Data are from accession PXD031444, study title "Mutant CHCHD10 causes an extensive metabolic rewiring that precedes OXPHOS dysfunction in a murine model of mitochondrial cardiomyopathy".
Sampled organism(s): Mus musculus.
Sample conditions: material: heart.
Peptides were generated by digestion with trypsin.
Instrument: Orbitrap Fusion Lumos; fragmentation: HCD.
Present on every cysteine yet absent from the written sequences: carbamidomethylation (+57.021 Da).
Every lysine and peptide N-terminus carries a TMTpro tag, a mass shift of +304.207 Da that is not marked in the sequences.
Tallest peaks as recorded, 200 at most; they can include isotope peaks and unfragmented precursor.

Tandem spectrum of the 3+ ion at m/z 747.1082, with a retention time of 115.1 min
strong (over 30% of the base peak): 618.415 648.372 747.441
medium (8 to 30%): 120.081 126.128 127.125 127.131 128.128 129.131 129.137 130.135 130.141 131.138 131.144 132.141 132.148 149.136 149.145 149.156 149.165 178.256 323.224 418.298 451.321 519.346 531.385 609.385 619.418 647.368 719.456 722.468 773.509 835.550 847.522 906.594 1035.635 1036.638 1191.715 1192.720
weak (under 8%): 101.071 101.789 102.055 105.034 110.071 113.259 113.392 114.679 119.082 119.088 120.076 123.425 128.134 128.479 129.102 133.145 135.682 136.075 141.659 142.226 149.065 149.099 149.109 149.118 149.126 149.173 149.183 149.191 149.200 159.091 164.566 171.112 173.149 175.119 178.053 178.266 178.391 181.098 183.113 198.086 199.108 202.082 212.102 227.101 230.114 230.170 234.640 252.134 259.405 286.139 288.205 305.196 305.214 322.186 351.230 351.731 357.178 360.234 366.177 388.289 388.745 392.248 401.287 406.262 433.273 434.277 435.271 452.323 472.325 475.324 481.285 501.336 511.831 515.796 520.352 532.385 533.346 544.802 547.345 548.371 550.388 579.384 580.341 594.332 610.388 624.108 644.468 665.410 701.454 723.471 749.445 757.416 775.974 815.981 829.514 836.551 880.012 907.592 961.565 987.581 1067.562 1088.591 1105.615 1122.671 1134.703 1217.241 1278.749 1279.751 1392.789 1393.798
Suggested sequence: TLVTQNSGVEALIHAILR
Estimated probability: 99%
Chemical formula: C93[13C]7H172N26[15N]2O29 | Theoretical neutral mass: 2238.3021 Da | Matched intensity: 54% | From protein: Junction plakoglobin (Jup, Q02257) | Position in protein: 427-444 | Measured neutral mass: 2238.303 Da
Explained peaks: 101.07: imm. Q; 102.06: imm. E; 110.07: imm. H; 126.13: reporter ion; 127.13: reporter ion; 127.13: reporter ion; 128.13: reporter ion; 128.13: reporter ion; 129.13: reporter ion; 129.14: reporter ion; 130.14: reporter ion; 130.14: reporter ion; 131.14: reporter ion; 131.14: reporter ion; 132.14: reporter ion; 132.15: reporter ion; 133.15: reporter ion; 175.12: y1; 286.14: int. GVE; 288.21: y2; 305.20: y5 2+; 305.21: intact tag; 322.19: int. IHA; 357.18: int. GVEA; 401.29: y3; 406.26: b1; 435.27: int. ALIH; 472.33: y4; 501.34: b2-H2O; 519.35: b2; 520.35: b2 M+1; 609.39: y5; 610.39: y5 M+1; 618.42: b3; 619.42: b3 M+1; 701.45: b4-H2O; 719.46: b4; 722.47: y6; 723.47: y6 M+1; 829.51: b5-H2O; 835.55: y7; 836.55: y7 M+1; 847.52: b5; 906.59: y8; 907.59: y8 M+1; 961.57: b6; 1035.64: y9; 1036.64: y9 M+1; 1088.59: b8-NH3; 1105.62: b8; 1134.70: y10; 1191.72: y11; 1192.72: y11 M+1; 1278.75: y12; 1279.75: y12 M+1; 1392.79: y13; 1393.80: y13 M+1